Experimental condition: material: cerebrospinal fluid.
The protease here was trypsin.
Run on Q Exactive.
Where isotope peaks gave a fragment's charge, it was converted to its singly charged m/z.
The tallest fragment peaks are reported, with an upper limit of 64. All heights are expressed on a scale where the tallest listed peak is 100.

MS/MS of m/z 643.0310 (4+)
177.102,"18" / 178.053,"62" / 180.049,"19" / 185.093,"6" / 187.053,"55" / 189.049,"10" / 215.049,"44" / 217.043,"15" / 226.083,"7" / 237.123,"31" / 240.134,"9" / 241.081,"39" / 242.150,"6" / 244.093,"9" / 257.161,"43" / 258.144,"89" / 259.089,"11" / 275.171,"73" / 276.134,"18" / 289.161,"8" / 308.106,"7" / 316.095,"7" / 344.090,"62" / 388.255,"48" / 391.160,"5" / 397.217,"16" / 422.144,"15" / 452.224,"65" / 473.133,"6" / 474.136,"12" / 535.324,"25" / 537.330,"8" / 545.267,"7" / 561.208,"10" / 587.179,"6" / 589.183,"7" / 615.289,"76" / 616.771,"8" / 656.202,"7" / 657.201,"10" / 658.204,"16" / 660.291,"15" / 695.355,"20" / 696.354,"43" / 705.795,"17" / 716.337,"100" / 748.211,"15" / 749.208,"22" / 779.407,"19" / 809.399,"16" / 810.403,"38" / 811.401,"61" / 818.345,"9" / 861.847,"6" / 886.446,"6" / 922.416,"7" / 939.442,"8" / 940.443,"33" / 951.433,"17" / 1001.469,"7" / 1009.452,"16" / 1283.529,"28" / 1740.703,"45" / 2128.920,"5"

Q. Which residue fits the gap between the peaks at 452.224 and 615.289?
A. The match is tyrosine (Y): gap 163.065, residue mass 163.063.

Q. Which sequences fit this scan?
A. DRC[Carbamidomethyl]EKEPSFTC[Carbamidomethyl]ASDGLTYYNR, 99%

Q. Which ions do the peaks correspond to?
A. 289.161 y2 | 452.224 y3 | 615.289 y4 | 716.337 y5 | 886.446 y7 | 1001.469 y8 | 660.291 y11^2+ | 561.208 b4 | 818.345 b6 | 705.795 b11^2+ | 1740.703 b15 | 811.401 y6-H2O | 616.771 b10-H2O^2+ | 861.847 b15-H2O^2+

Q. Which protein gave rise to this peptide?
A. WAP, Kazal, immunoglobulin, Kunitz and NTR domain-containing protein 1 (WFIKKN1, Q96NZ8), residues 118 to 138; it is shared, with other genes numbering 1.

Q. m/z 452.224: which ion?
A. You are looking at y3 at m/z 452.224, which corresponds to the last 3 residues (YNR), charge 1+.

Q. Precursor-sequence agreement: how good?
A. The theoretical value, m/z 643.0325, yields a relative error of -2.3 ppm.